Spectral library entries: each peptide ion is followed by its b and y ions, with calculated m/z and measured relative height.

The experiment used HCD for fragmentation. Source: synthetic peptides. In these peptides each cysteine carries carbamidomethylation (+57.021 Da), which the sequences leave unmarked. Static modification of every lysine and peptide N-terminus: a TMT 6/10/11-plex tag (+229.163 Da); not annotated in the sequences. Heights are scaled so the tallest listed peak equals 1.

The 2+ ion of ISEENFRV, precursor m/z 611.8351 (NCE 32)
343.254 0.56 = b(1)
430.286 0.11 = b(2)
535.299 0.33 = y(4)
553.296 1.00 = b(7)²⁺
559.329 0.56 = b(3)
664.341 0.33 = y(5)
688.371 0.56 = b(4)
802.414 0.67 = b(5)
880.416 0.67 = y(7)
949.483 0.22 = b(6)

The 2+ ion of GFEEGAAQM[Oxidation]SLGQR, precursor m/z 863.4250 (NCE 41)
175.119 0.74 = y(1)
287.192 0.53 = b(1)
303.178 0.07 = y(2)
360.199 0.18 = y(3)
434.260 0.37 = b(2)
473.283 0.38 = y(4)
560.315 0.37 = y(5)
563.303 0.62 = b(3)
692.345 0.49 = b(4)
749.367 0.72 = b(5)
820.404 1.00 = b(6)
891.441 0.74 = b(7)
1019.500 0.37 = b(8)
1163.547 0.02 = y(11)

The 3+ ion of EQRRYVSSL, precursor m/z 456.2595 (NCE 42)
132.102 1.00 = y(1)
219.134 0.53 = y(2)
306.166 0.04 = y(3)
322.190 0.22 = b(3)²⁺
359.213 0.95 = b(1)
362.703 0.05 = y(6)²⁺
400.240 0.24 = b(4)²⁺
481.772 0.11 = b(5)²⁺
487.271 0.20 = b(2)
504.783 0.20 = y(8)²⁺
531.306 0.11 = b(6)²⁺
574.822 0.09 = b(7)²⁺
643.372 0.07 = b(3)
724.399 0.04 = y(6)

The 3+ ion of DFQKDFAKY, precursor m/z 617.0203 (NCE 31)
345.197 0.25 = b(1)
489.295 0.10 = b(4)²⁺
492.266 0.07 = b(2)
539.339 0.10 = y(2)
546.808 1.00 = b(5)²⁺
610.376 0.16 = y(3)
615.368 0.15 = y(6)²⁺
620.342 0.26 = b(6)²⁺
655.861 0.11 = b(7)²⁺
679.398 0.11 = y(7)²⁺
752.932 0.44 = y(8)²⁺
757.445 0.65 = y(4)
872.472 0.14 = y(5)
1092.609 0.05 = b(5)
1310.714 0.03 = b(7)

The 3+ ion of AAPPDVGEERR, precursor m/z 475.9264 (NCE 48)
166.114 0.10 = y(2)²⁺
175.119 0.37 = y(1)
230.635 0.07 = y(3)²⁺
301.207 0.46 = b(1)
323.667 0.04 = y(5)²⁺
331.220 0.03 = y(2)
372.244 1.00 = b(2)
373.201 0.21 = y(6)²⁺
430.715 0.01 = y(7)²⁺
460.263 0.02 = y(3)
469.297 0.03 = b(3)
479.241 0.05 = y(8)²⁺
527.767 0.03 = y(9)²⁺
589.305 0.09 = y(4)
646.327 0.03 = y(5)
681.377 0.08 = b(5)
745.395 0.02 = y(6)
957.475 0.02 = y(8)

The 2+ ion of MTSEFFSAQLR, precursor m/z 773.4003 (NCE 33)
175.119 1.00 = y(1)
288.203 0.11 = y(2)
361.211 0.89 = b(1)
416.262 0.08 = y(3)
462.258 0.32 = b(2)
487.299 0.10 = y(4)
542.775 0.03 = y(9)²⁺
549.290 0.17 = b(3)
574.331 0.15 = y(5)
678.333 0.71 = b(4)
721.399 0.19 = y(6)
825.401 0.75 = b(5)
868.468 0.39 = y(7)
972.470 0.32 = b(6)
997.510 0.14 = y(8)
1059.502 0.23 = b(7)
1084.542 0.26 = y(9)
1130.539 0.19 = b(8)
1185.590 0.50 = y(10)
1258.598 0.19 = b(9)
1371.682 0.12 = b(10)

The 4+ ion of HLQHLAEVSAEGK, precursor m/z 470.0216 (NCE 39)
188.642 0.03 = y(1)²⁺
217.152 0.08 = y(2)²⁺
286.843 0.01 = b(5)³⁺
304.690 0.05 = b(3)²⁺
310.522 0.01 = b(6)³⁺
353.536 0.04 = b(7)³⁺
367.229 0.09 = b(1)
373.219 0.93 = b(4)²⁺
376.276 0.32 = y(1)
429.761 0.54 = b(5)²⁺
433.297 1.00 = y(2)
465.280 0.54 = b(6)²⁺
480.313 0.10 = b(2)
529.801 0.61 = b(7)²⁺
562.340 0.27 = y(3)
579.335 0.05 = b(8)²⁺
608.372 0.34 = b(3)
622.851 0.02 = b(9)²⁺
633.377 0.06 = y(4)
720.409 0.02 = y(5)
745.431 0.14 = b(4)
858.515 0.03 = b(5)

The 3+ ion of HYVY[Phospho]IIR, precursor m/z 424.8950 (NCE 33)
175.119 0.22 = y(1)
184.118 0.11 = b(1)²⁺
265.650 0.11 = b(2)²⁺
288.203 0.15 = y(2)
315.184 0.05 = b(3)²⁺
367.229 1.00 = b(1)
372.196 0.07 = y(5)²⁺
401.287 0.19 = y(3)
436.699 0.18 = b(4)²⁺
453.728 0.03 = y(6)²⁺
530.292 0.39 = b(2)
629.361 0.08 = b(3)
644.317 0.78 = y(4)
743.385 0.22 = y(5)
872.391 0.03 = b(4)
906.448 0.04 = y(6)

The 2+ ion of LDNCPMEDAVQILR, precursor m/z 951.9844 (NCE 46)
175.119 0.99 = y(1)
288.203 0.19 = y(2)
343.254 0.43 = b(1)
401.287 0.12 = y(3)
458.281 1.00 = b(2)
529.346 0.09 = y(4)
572.324 0.45 = b(3)
628.414 0.06 = y(5)
699.451 0.61 = y(6)
732.355 0.74 = b(4)
814.478 0.10 = y(7)
829.408 0.05 = b(5)
960.448 0.09 = b(6)
1074.561 0.03 = y(9)
1089.491 0.05 = b(7)
1171.614 0.09 = y(10)
1204.518 0.24 = b(8)
1275.555 0.06 = b(9)
1331.645 0.01 = y(11)
1445.688 0.04 = y(12)

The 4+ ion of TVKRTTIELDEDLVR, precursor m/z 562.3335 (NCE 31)
175.119 0.25 = y(1)
274.187 0.04 = y(2)
315.220 0.02 = b(4)³⁺
348.903 0.02 = b(5)³⁺
382.585 0.04 = b(6)³⁺
387.271 0.28 = y(3)
463.294 0.21 = b(8)³⁺
500.989 0.04 = b(9)³⁺
502.298 0.09 = y(4)
539.331 0.40 = b(10)³⁺
582.345 0.14 = b(11)³⁺
606.349 0.02 = y(13)³⁺
620.688 1.00 = b(12)³⁺
631.341 0.14 = y(5)
658.382 0.18 = b(13)³⁺
691.405 0.05 = b(14)³⁺
694.437 0.05 = b(8)²⁺
746.368 0.11 = y(6)
808.493 0.02 = b(10)²⁺
859.452 0.07 = y(7)
930.528 0.14 = b(12)²⁺
987.070 0.05 = b(13)²⁺
988.495 0.04 = y(8)
1101.579 0.02 = y(9)

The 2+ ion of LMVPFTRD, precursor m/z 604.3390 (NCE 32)
134.045 0.01 = y(1)
290.146 0.03 = y(2)
343.254 0.40 = b(1)
391.194 0.04 = y(3)
474.295 0.43 = b(2)
537.820 0.83 = b(7)²⁺
573.363 1.00 = b(3)
635.315 0.46 = y(5)
670.416 0.02 = b(4)
734.383 0.18 = y(6)
817.484 0.27 = b(5)
865.424 0.48 = y(7)
918.532 0.11 = b(6)

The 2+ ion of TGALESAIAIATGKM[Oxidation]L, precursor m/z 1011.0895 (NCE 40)
331.218 0.34 = b(1)
388.239 0.41 = b(2)
459.276 0.98 = b(3)
572.361 0.57 = b(4)
617.376 0.05 = y(10)²⁺
693.417 0.04 = y(4)
701.403 0.79 = b(5)
788.435 0.74 = b(6)
794.464 0.03 = y(5)
859.472 1.00 = b(7)
865.501 0.06 = y(6)
872.024 0.19 = b(14)²⁺
972.556 0.72 = b(8)
978.586 0.05 = y(7)
1043.593 0.80 = b(9)
1156.677 0.28 = b(10)
1227.715 0.14 = b(11)
1328.762 0.03 = b(12)
1385.784 0.08 = b(13)